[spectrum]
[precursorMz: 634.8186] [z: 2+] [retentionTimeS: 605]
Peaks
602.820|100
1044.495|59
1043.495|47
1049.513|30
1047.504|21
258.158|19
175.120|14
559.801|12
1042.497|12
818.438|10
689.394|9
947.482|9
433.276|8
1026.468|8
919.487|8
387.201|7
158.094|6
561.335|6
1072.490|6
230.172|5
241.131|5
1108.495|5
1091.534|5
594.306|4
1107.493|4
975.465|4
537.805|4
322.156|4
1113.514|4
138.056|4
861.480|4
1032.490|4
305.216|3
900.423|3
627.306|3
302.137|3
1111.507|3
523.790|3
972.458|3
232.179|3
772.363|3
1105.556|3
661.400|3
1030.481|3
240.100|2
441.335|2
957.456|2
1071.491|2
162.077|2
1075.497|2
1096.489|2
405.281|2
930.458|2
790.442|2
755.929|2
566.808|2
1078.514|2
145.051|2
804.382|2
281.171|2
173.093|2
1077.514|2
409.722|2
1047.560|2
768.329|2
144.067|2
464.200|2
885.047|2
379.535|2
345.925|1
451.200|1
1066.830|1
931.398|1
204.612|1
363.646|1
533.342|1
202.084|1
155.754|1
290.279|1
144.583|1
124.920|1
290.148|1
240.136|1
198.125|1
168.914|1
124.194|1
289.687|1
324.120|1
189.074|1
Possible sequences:
1. (tmtpro)-QQQEEM(ox)R (0.90)
Mods: a TMTpro tag on the N-terminus and oxidation on M6
Formula: C44[13C]7H86N14[15N]2O19S
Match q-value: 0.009
Residues whose order the peaks leave open: none
Labelled peaks: 602.820 (parent-CH4SO 2+), 258.158 (y2-CH4SO), 175.120 (y1), 818.438 (b4), 689.394 (b3), 947.482 (b5), 433.276 (b1), 919.487 (a5), 387.201 (y3-CH4SO), 158.094 (y1-NH3), 561.335 (b2), 322.156 (y2), 305.216 (whole tag), 772.363 (y6-CH4SO), 661.400 (a3), 405.281 (a1), 930.458 (b5-NH3), 790.442 (a4), 451.200 (y3), 533.342 (a2)

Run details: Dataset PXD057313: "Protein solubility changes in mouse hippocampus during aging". Source organism: Mus musculus. Experimental condition: run type: fraction series; material: hippocampus; fraction: 10. Digested with trypsin. Instrument: Orbitrap Exploris 480; fragmentation: HCD.